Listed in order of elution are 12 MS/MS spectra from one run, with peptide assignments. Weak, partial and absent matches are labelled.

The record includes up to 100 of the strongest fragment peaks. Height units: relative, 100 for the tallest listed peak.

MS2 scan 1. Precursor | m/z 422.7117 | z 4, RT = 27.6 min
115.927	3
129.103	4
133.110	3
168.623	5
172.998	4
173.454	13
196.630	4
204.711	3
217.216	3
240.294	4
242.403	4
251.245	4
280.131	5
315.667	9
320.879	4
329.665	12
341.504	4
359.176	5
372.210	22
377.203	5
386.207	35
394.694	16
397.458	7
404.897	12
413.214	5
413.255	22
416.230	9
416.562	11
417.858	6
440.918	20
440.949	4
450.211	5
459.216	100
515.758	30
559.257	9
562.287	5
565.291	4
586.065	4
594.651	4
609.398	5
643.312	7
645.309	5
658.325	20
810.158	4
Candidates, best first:
* KPADM[Oxidation]VIEAYGHGQR, probability 0.90
Elemental formula: C72H114N22O23S | Source protein: Pyridoxal phosphate homeostasis protein (PLPBP, O94903) | Observed mass: 1686.818 Da
Fragment annotation: y8²⁺ 459.216, b7²⁺ 386.207, y9²⁺ 515.758, b6 658.325, y7²⁺ 394.694, b6²⁺ 329.665, b5 559.257, int. PADM[Oxidation]VI 643.312, b5²⁺ 280.131, y6²⁺ 359.176, y8-H2O²⁺ 450.211, y10²⁺ 565.291

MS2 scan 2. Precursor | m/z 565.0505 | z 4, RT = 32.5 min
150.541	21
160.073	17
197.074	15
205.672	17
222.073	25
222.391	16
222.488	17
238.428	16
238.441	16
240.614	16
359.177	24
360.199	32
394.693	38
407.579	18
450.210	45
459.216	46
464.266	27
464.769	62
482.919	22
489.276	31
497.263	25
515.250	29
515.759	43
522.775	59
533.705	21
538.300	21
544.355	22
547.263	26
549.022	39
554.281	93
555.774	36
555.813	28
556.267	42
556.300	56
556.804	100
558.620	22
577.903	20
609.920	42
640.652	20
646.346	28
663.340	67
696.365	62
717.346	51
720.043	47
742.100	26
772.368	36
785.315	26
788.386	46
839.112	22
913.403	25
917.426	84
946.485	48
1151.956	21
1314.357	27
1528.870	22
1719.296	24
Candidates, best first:
* VAVSKTKPADMVIEAYGHGQR, probability 0.99
Elemental formula: C98H161N29O30S | Source protein: Pyridoxal phosphate homeostasis protein (PLPBP, O94903) | Observed mass: 2256.173 Da
Fragment annotation: y5 554.281, y8 917.426, y18³⁺ 663.340, y19³⁺ 696.365, b11-NH3²⁺ 556.300, y6 717.346, y20³⁺ 720.043, y7 788.386, y8²⁺ 459.216, y8-H2O²⁺ 450.210, y9²⁺ 515.759, y7²⁺ 394.693, y14²⁺ 772.368, y3 360.199, y14³⁺ 515.250, y4 497.263, y6²⁺ 359.177

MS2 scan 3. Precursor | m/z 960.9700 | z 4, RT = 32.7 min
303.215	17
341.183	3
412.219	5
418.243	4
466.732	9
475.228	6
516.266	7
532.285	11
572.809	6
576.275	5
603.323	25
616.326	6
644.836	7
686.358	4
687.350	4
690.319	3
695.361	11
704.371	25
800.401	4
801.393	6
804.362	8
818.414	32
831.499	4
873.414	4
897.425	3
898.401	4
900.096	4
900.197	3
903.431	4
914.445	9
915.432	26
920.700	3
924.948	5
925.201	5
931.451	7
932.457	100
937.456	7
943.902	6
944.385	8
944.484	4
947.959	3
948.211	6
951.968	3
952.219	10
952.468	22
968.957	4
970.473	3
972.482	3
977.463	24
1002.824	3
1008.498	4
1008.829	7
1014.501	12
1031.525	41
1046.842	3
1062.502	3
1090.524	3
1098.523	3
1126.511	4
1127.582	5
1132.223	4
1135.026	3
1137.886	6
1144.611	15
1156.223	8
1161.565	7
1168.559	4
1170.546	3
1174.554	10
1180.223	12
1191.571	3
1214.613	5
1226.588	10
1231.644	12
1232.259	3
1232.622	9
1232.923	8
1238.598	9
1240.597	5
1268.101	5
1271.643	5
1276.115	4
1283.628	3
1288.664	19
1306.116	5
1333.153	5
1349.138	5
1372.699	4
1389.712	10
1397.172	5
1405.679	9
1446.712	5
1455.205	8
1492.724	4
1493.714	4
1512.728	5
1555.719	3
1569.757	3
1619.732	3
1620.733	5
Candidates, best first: no reliable match
Observed mass: 3839.851 Da

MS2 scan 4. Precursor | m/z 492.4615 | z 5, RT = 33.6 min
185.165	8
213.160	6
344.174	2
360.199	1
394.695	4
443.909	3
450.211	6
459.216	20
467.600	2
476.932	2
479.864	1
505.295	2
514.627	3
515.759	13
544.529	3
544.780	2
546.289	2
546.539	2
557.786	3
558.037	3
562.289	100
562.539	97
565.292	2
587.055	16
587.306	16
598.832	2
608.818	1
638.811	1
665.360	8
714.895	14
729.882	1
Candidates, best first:
* LVAVSK[Lactyl]TKPADM[Oxidation]VIEAYGHGQR, probability 0.20
* LVAVSKTK[Lactyl]PADM[Oxidation]VIEAYGHGQR, probability 0.15
Localization is not certain.
Observed mass: 2457.271 Da
Fragment annotation for the leading candidate: y8²⁺ 459.216, b13²⁺ 714.895, y9²⁺ 515.759, b12²⁺ 665.360, a2 185.165, b2 213.160, y8-H2O²⁺ 450.211, y7²⁺ 394.695, b12³⁺ 443.909, b14³⁺ 514.627, y10²⁺ 565.292, y9³⁺ 344.174, b13³⁺ 476.932, y11²⁺ 638.811, y3 360.199

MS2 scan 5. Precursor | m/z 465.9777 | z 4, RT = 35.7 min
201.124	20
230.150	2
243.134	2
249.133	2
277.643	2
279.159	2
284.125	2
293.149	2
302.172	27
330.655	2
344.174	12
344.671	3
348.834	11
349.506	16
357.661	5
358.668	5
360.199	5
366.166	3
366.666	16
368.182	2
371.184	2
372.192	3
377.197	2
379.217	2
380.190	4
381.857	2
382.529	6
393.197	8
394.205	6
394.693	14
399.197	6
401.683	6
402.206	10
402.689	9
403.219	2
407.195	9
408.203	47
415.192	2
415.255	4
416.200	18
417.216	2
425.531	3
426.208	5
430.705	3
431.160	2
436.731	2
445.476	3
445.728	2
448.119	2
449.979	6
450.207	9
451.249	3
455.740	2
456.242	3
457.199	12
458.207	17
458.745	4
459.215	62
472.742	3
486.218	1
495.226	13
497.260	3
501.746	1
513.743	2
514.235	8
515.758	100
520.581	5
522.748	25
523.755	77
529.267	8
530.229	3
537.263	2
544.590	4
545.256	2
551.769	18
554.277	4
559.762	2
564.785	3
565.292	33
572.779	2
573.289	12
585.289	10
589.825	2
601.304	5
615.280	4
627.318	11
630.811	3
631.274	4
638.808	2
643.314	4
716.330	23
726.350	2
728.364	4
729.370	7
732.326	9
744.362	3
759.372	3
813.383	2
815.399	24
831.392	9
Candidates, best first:
* TK[Lactyl]PADM[Oxidation]VIEAYGHGQR, probability 0.50
Observed mass: 1859.882 Da
Fragment annotation: y9²⁺ 515.758, y8²⁺ 459.215, y10²⁺ 565.292, b2 302.172, b7²⁺ 416.200, b6²⁺ 366.666, y7²⁺ 394.693, y9³⁺ 344.174, b5 585.289, b7-H2O²⁺ 407.195, b7 831.392, y8-H2O²⁺ 450.207, b6 732.326, prec-CH4SO⁴⁺ 449.979, y3 360.199, y11³⁺ 426.208, y14³⁺ 520.581, b6-H2O²⁺ 357.661, int. PADM[Oxidation]VI 643.314, y5 554.277, b8²⁺ 472.742, int. PADM[Oxidation]V 530.229, y4 497.260, y5²⁺ 277.643, b10²⁺ 572.779, y10³⁺ 377.197, int. PADM[Oxidation] 431.160, b9²⁺ 537.263, b7-H2O 813.383, int. PAD 284.125, y11²⁺ 638.808, int. IE 243.134, b5²⁺ 293.149, y4²⁺ 249.133

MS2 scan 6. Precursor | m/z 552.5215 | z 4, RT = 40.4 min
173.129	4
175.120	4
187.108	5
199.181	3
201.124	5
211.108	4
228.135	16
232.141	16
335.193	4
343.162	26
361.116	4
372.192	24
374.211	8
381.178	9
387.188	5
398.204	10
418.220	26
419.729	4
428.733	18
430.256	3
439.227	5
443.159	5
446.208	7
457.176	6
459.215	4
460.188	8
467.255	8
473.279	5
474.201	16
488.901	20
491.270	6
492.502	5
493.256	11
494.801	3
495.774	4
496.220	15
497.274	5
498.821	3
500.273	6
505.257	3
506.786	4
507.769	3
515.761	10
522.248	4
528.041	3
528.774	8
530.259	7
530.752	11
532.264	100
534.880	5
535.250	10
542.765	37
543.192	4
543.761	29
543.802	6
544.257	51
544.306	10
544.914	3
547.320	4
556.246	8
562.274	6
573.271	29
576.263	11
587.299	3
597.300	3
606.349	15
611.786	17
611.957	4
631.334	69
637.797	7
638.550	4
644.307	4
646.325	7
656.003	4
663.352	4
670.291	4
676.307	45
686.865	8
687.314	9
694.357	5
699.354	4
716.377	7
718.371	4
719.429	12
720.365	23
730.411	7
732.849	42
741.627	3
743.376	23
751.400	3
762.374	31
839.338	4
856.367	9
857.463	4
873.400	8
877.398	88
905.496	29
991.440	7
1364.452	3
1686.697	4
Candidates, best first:
* TKPADMVIEAYGHGQRTFGE, probability 0.80
Observed mass: 2206.057 Da
Fragment annotation: y12²⁺ 676.307, y13²⁺ 732.849, b7²⁺ 372.192, b7 743.376, y13³⁺ 488.901, b8²⁺ 428.733, y11²⁺ 611.786, b9²⁺ 493.256, y10²⁺ 576.263, b10²⁺ 528.774, b8-H2O²⁺ 419.729, b6 644.307

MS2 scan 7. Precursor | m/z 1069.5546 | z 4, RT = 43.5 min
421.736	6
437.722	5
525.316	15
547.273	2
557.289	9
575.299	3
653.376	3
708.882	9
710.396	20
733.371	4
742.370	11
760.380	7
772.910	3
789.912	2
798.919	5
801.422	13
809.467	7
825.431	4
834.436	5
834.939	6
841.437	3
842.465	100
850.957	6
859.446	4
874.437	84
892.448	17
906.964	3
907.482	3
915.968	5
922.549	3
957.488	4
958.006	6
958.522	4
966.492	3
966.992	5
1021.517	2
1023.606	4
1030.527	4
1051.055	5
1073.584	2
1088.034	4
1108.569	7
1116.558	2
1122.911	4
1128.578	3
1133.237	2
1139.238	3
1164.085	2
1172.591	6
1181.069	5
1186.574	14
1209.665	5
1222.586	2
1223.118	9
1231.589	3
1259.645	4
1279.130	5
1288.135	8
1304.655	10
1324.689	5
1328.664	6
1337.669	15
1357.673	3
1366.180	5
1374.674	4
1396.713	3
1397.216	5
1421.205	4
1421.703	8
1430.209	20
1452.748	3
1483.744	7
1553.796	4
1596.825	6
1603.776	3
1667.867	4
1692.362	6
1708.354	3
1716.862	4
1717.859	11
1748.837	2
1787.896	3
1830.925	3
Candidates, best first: no peptide assigned
Observed mass: 4274.189 Da

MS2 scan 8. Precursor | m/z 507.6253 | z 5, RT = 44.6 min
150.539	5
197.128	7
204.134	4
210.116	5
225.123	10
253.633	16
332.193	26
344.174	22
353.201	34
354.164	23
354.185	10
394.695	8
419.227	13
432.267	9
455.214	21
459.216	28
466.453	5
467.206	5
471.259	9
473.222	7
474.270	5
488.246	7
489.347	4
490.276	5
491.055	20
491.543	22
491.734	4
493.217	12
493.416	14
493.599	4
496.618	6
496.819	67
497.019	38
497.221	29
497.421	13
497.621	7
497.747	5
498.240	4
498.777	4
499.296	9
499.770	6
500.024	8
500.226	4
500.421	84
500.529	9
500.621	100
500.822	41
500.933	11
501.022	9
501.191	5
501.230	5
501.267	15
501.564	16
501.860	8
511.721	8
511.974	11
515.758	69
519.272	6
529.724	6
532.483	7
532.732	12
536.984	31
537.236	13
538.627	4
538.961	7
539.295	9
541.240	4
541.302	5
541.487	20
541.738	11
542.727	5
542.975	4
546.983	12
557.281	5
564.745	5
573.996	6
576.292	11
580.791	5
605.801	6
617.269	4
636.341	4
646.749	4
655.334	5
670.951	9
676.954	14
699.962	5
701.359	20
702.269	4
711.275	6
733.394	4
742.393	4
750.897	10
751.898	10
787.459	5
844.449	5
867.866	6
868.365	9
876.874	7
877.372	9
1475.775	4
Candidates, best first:
* EIETYHNLLEGGQEDFESSGAGK + an aluminium ion in place of three protons (+23.958 Da) (site open), probability 0.40
Observed mass: 2533.090 Da
Fragment annotation: y4 332.193, b3-H2O 354.164, b4-H2O 455.214, y6²⁺ 253.633, y5 419.227, b2-H2O 225.123, b15-NH3²⁺ 868.365, b15²⁺ 13C 877.372, y6-H2O 488.246, b15²⁺ 876.874, b4 473.222, y14²⁺ 711.275, b15-H2O²⁺ 867.866, y5²⁺ 210.116, b9²⁺ 557.281, y14-H2O²⁺ 702.269, b8-H2O²⁺ 491.734, y2 204.134, y13²⁺ 646.749

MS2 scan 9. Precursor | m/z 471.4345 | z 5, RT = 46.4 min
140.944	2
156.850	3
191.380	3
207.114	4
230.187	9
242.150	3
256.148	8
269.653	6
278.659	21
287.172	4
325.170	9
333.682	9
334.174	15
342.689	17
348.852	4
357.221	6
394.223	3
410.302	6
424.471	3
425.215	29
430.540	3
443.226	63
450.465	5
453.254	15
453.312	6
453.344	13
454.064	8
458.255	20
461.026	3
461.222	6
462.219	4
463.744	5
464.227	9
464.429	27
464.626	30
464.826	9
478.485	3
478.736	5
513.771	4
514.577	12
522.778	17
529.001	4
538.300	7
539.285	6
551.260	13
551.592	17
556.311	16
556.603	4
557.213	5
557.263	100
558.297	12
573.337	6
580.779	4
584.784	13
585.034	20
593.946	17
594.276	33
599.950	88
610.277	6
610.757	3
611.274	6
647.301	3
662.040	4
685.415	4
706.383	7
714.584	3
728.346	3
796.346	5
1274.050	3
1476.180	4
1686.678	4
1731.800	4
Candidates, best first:
* QISNLQQSISDAEQRGENALK + an aluminium ion in place of three protons (+23.958 Da) (site open), probability 0.40
Observed mass: 2352.136 Da
Fragment annotation: y15³⁺ 557.263, y16³⁺ 599.950, b4 443.226, b4-H2O 425.215, y5-H2O²⁺ 278.659, y8²⁺ 458.255, y9²⁺ 522.778, b5 556.311, y14³⁺ 514.577, y10²⁺ 558.297, b5-H2O 538.300, b5-NH3 539.285, y9³⁺ 348.852, y9-H2O²⁺ 513.771, b2 242.150, y7²⁺ 394.223

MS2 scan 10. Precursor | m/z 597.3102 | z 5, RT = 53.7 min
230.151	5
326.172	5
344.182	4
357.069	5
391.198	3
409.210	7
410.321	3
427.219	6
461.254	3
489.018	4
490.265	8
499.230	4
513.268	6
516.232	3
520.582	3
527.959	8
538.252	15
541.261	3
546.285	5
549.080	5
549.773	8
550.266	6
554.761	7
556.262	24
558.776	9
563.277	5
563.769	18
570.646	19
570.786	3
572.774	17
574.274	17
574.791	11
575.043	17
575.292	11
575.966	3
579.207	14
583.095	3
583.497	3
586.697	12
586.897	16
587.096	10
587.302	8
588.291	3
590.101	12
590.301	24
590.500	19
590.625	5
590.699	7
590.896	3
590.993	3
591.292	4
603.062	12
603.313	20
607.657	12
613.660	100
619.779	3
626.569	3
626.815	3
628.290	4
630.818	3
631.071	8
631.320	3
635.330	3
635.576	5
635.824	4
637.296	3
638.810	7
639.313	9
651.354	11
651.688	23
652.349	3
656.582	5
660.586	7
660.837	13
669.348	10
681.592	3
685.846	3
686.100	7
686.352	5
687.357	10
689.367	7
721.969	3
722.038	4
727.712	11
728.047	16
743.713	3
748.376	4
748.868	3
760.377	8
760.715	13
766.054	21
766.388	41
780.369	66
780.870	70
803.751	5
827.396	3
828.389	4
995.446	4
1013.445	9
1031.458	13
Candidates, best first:
* ELTTEIDNN[Deamidated]IEQISSYKSEITELRR, probability 0.45
* ELTTEIDN[Deamidated]NIEQISSYKSEITELRR, probability 0.40
* ELTTEIDNNIEQISSYKSEITELRR isolated at M+1, probability 0.05
Source protein: Keratin, type I cytoskeletal 10 (KRT10, P13645) | Observed mass: 2981.515 Da
Fragment annotation for the leading candidate: y15³⁺ 613.660, y19³⁺ 13C 766.388, b5-H2O 556.262, y16³⁺ 13C 651.688, y19³⁺ 766.054, y14³⁺ 570.646, b5 574.274, y18³⁺ 13C 728.047, b9 1031.458, y16³⁺ 651.354, y18³⁺ 727.712, b6 687.357, b6-H2O 669.348, b9-H2O 1013.445, y13³⁺ 527.959, y12³⁺ 490.265, b4-H2O 427.219, y20³⁺ 803.751, b3-H2O 326.172, b3 344.182, y11³⁺ 461.254

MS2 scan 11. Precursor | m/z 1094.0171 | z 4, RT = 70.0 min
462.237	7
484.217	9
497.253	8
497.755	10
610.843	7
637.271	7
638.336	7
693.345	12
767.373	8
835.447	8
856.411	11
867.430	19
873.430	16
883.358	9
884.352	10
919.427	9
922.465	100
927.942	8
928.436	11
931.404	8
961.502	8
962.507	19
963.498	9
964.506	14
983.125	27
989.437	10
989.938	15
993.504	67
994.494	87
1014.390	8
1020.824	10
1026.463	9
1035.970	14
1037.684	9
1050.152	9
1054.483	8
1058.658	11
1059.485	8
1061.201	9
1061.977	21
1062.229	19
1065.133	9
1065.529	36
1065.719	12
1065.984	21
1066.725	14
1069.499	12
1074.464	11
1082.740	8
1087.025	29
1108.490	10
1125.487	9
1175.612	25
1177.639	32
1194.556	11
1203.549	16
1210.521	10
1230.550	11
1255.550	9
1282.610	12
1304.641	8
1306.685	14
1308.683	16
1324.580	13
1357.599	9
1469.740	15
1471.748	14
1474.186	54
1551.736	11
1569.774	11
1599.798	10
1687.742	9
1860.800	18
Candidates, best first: unassigned
Observed mass: 4372.039 Da

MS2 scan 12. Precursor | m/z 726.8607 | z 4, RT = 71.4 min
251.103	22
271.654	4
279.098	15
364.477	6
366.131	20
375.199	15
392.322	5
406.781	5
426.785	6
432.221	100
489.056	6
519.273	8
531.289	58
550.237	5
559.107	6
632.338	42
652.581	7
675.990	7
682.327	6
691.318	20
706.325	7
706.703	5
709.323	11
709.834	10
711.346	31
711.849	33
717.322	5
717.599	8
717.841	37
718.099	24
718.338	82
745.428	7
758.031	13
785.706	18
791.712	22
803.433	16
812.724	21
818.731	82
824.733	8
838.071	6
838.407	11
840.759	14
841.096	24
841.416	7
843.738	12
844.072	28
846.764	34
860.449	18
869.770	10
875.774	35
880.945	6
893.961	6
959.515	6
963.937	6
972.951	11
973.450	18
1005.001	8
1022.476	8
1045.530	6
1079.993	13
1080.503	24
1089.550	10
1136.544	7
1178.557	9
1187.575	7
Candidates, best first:
* N[Deamidated]YSPYYNTIDDLKDQIVDLTVGNNK isolated at M+1, probability 0.85
Elemental formula: C128H195N31O46 | Source protein: Keratin, type I cytoskeletal 9 (KRT9, P35527) | Observed mass: 2903.414 Da (M+1 peak)
Fragment annotation: y4 432.221, y5 531.289, y6 632.338, y23³⁺ 875.774, y22³⁺ 846.764, b18²⁺ 13C 1080.503, a2 251.103, b3 366.131, b16²⁺ 13C 973.450, y8 860.449, y3 375.199, b2 279.098, b18²⁺ 1079.993, b16²⁺ 972.951, b20-NH3²⁺ 1178.557, b17²⁺ 1022.476, b19²⁺ 1136.544, y7 745.428, b16-H2O²⁺ 963.937, y16²⁺ 893.961, y9 959.515

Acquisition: The sample under study is from Homo sapiens. The sample: treatment: DSSO cross-linking. Peptides were generated by digestion with trypsin. Recorded with CID fragmentation (instrument: Orbitrap Fusion ETD).